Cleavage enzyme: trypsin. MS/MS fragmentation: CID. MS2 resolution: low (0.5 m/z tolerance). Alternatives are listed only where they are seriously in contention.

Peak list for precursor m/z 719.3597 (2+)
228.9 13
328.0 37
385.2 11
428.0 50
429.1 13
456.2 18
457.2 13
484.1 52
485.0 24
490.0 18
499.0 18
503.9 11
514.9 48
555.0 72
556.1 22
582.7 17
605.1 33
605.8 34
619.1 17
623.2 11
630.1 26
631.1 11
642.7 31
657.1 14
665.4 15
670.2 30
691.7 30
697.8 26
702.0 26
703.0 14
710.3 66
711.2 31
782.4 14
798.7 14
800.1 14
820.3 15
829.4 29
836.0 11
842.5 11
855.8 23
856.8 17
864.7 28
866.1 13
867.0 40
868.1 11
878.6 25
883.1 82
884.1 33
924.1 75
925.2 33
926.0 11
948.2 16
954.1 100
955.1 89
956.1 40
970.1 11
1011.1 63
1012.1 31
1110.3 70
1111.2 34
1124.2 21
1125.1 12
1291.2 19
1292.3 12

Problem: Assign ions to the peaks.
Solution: 228.9 b2, 328.0 b3, 385.2 b4, 456.2 a5, 484.1 b5, 490.0 y4, 555.0 b6, 556.1 b6 isotope, 605.1 y11++, 619.1 y5, 710.3 precursor-H2O++, 866.1 y7-NH3, 883.1 y7, 884.1 y7 isotope, 948.2 b9, 954.1 y8, 1110.3 y10, 1111.2 y10 isotope, 1291.2 b12, 1292.3 b12 isotope

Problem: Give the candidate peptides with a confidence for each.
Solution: DLVGVAYTEDEVK
Confidence: 99%

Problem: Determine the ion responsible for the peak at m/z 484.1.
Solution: What appears at m/z 484.1 is b5, namely the first 5 residues (DLVGV), charge 1+.